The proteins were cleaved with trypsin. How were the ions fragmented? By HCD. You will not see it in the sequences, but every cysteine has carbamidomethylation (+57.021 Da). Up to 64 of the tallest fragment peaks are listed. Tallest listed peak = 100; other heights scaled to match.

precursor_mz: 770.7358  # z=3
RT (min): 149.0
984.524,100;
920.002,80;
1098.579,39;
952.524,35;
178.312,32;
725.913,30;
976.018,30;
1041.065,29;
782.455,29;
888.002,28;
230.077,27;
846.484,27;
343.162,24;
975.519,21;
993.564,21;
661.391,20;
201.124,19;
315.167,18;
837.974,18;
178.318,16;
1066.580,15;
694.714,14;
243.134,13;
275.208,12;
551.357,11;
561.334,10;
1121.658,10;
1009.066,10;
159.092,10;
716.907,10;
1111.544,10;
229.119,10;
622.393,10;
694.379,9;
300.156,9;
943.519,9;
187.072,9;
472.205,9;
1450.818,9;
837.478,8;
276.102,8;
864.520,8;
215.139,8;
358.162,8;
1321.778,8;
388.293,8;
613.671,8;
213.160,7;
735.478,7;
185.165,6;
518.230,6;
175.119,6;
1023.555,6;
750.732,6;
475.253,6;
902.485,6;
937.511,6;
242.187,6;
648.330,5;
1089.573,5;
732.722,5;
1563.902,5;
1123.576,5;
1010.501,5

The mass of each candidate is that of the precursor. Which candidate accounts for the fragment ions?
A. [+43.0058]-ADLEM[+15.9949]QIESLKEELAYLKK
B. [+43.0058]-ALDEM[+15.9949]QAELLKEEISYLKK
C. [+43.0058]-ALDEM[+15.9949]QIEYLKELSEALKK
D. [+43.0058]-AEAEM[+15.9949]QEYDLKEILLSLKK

A = [+43.0058]-ADLEM[+15.9949]QIESLKEELAYLKK.

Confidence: strong, 85%
Ion assignments:
mz,ion
984.524,y16(2+)
920.002,y15(2+)
1098.579,y18(2+)
952.524,y16-CH4SO(2+)
725.913,y12(2+)
976.018,y16-NH3(2+)
1041.065,y17(2+)
782.455,y13(2+)
888.002,y15-CH4SO(2+)
230.077,b2
846.484,y14(2+)
343.162,b3
975.519,y16-H2O(2+)
993.564,y8
661.391,y11(2+)
201.124,int SL
315.167,a3
837.974,y14-NH3(2+)
1066.580,y18-CH4SO(2+)
694.714,y17(3+) iso1
243.134,int LE
275.208,y2
551.357,y4
561.334,y9(2+)
1121.658,y9
1009.066,y17-CH4SO(2+)
716.907,y12-H2O(2+)
229.119,int DL
622.393,y5
694.379,y17(3+)
472.205,b4
1450.818,y12
837.478,y14-H2O(2+)
276.102,int M[+15.9949]Q
864.520,y7
215.139,int LE-CO
358.162,int DLE
1321.778,y11
388.293,y3
735.478,y6
518.230,int LEM[+15.9949]Q
242.187,int LK
1089.573,y18-H2O(2+)
732.722,y18(3+)
1563.902,y13